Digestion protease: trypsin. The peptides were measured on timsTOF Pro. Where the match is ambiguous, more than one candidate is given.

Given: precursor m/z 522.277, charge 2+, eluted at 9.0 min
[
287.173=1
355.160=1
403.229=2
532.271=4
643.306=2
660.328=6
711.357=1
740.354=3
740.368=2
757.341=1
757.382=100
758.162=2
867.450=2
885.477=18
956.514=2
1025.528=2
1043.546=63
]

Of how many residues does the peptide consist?
Residues: 9.

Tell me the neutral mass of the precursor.
The calculation (m/z − 1.00728) × 2 returns 1042.539 Da.

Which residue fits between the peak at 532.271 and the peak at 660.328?
The observed gap, 128.057, agrees with the residue mass of glutamine (Q), 128.059.

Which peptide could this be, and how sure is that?
SAKPQEVER
Confidence: firm, 99%

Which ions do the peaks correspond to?
ion	m/z
y3 +VER	403.229
y4 +E	532.271
y5 +Q	660.328
y6 +P	757.382
y7 +K	885.477
y8 +A	956.514
b3 +SAK	287.173
y5-NH3	643.306
y6-NH3	740.354
precursor	1043.546
int PQE	355.160

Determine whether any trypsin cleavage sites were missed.
It has none.

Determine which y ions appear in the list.
y3, y4, y5, y6, y7 and y8.

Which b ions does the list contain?
b3.